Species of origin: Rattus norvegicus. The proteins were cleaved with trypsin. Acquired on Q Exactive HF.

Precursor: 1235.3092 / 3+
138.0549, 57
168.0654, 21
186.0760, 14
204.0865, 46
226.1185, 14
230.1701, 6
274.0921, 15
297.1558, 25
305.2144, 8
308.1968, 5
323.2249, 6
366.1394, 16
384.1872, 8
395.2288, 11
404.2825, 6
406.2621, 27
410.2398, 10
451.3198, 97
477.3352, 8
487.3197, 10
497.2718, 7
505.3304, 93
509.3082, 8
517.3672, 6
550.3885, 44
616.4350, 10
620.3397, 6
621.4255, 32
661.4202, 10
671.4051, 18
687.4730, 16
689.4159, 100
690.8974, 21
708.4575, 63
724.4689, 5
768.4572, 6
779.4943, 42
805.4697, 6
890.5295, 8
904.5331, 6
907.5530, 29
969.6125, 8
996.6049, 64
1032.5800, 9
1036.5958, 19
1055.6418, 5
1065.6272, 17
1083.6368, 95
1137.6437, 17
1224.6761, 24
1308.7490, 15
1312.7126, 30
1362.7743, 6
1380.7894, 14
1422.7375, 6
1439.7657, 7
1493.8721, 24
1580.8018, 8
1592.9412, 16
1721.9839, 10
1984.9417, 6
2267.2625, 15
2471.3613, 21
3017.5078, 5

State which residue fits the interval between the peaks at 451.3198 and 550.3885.
A difference of 99.0687 is observed; it matches valine (V), residue mass 99.0684.

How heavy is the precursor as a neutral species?
By the relation M = (m/z − 1.00728) × 3, M is 3702.906 Da.

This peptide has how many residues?
30 residues.

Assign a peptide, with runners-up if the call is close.
[TMTpro]-TVPSPPISPQALVEGENDEQSSTEQASAVK[TMTpro] (prob. 0.99)

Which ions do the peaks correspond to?
451.3198 y1 +K[TMTpro], 550.3885 y2 +V, 621.4255 y3 +A, 708.4575 y4 +S, 779.4943 y5 +A, 907.5530 y6 +Q, 1036.5958 y7 +E, 1137.6437 y8 +T, 1224.6761 y9 +S, 1439.7657 y11 +QS, 406.2621 b1 +[TMTpro]-T, 505.3304 b2 +V, 689.4159 b4 +PS, 996.6049 b7 +PPI, 1083.6368 b8 +S, 1308.7490 b10 +PQ, 890.5295 y6-NH3, 1422.7375 y11-NH3, 487.3197 b2-H2O, 671.4051 b4-H2O, 768.4572 b5-H2O, 1065.6272 b8-H2O, 477.3352 a2, 661.4202 a4, 1055.6418 a8, 226.1185 int PQ, 297.1558 int PQA, 308.1968 int PPI, 384.1872 int SPQA, 395.2288 int SPPI, 410.2398 int PQAL, 509.3082 int PQALV, 620.3397 int PPISPQ, 305.2144 whole tag